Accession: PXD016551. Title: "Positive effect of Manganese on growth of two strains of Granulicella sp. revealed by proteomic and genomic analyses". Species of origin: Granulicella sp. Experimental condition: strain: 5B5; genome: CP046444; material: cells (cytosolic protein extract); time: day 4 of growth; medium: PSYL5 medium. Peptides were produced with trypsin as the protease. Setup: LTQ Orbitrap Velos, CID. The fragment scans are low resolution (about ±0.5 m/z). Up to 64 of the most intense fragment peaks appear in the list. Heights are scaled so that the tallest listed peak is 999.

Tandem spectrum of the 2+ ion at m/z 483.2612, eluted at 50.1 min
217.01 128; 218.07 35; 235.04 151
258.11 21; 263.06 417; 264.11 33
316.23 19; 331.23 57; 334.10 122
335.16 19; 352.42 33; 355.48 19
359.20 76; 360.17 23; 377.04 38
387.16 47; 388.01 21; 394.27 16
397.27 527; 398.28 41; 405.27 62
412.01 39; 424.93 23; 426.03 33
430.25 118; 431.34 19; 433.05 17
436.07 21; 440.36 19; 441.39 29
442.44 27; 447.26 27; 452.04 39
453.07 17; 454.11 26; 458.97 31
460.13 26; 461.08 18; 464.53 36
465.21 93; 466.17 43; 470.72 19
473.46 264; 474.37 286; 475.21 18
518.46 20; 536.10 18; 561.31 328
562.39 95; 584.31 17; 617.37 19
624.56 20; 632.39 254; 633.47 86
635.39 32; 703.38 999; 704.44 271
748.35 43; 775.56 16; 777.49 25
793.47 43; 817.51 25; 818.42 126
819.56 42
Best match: FDAAMVLAK
How sure: 0.99
Modified residues: none
Chemical formula: C44H72N10O12S
Mass error: +2.8 ppm
Explained intensity: 63%
Backbone bonds with an ion: 7 of 8
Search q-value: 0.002
Source protein: Alpha-amylase family protein (GRAN_1943, A0A4Q0T4P0)
Interpreted peaks: 703.38 is y7; 263.06 is b2; 561.31 is y5; 474.37 is precursor-H2O++; 704.44 is y7 isotope; 632.39 is y6; 235.04 is a2; 818.42 is y8; 334.10 is b3; 430.25 is y4; 562.39 is y5 isotope; 633.47 is y6 isotope; 405.27 is b4; 331.23 is y3; 387.16 is b4-H2O; 748.35 is b7; 819.56 is y8 isotope; 635.39 is b6; 431.34 is y4 isotope